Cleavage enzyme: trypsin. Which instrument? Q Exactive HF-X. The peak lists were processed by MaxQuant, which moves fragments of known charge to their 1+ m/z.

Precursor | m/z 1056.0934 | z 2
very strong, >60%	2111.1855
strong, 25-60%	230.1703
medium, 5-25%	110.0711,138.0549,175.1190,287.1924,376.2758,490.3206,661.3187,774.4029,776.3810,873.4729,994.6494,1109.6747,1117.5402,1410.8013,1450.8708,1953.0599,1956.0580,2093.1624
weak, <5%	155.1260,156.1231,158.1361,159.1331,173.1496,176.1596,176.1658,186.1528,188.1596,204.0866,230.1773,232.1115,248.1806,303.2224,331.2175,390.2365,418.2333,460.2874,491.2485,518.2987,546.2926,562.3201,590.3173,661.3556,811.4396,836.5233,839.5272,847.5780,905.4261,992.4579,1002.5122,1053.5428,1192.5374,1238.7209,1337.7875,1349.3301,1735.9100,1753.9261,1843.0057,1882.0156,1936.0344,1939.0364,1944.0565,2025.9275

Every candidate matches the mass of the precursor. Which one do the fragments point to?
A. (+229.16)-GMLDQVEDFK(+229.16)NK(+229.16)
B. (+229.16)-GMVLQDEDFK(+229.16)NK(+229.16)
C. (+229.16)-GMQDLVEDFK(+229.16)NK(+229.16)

C - (+229.16)-GMQDLVEDFK(+229.16)NK(+229.16). Series b and y, matched ions: 15 for A, 13 for B and 18 for C.

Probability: 99%
Ions assigned:
- y1+, 376.2758
- y2+, 490.3206
- y3+, 847.5780
- y4+, 994.6494
- y5+, 1109.6747
- y6+, 1238.7209
- y7+, 1337.7875
- y8+, 1450.8708
- b1+, 287.1924
- b2+, 418.2333
- b3+, 546.2926
- b4+, 661.3187
- b5+, 774.4029
- b6+, 873.4729
- b7+, 1002.5122
- b8+, 1117.5402
- b10++, 811.4396
- b11+, 1735.9100
- a2+, 390.2365
- a3+, 518.2987
- precursor+, 2111.1855
- whole tag, 230.1703